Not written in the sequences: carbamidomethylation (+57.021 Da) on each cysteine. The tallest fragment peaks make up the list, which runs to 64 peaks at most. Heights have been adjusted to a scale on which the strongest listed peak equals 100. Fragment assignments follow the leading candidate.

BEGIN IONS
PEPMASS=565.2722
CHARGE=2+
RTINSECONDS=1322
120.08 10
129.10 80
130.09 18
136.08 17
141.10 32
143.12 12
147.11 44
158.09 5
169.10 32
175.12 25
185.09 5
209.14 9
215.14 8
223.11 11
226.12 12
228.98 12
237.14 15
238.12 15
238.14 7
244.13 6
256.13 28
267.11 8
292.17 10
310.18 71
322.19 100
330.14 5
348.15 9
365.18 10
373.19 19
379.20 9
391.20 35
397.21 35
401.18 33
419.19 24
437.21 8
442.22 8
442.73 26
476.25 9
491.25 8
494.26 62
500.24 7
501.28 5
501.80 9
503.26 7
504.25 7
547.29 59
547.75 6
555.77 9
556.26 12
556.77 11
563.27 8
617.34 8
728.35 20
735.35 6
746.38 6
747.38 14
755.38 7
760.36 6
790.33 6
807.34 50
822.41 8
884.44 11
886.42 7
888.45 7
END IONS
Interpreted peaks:
y1: 147.11
y3: 365.18
y6: 755.38
y7: 886.42
b2: 244.13
y1-H2O: 129.10
y1-NH3: 130.09
b2-H2O: 226.12
immonium Y: 136.08
Peptide call: DKMNYIAM(+15.99)K
Assignment confidence: 90%
Modifications: oxidation on M8; Theoretical neutral mass: 1128.5308 Da; Precursor mass error: -0.8 ppm

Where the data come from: Sample conditions: organism: Metallosphaera javensis; material: whole cells; treatment: none (host monoculture). Cleavage enzyme: trypsin. Acquired on Orbitrap Exploris 480 with HCD.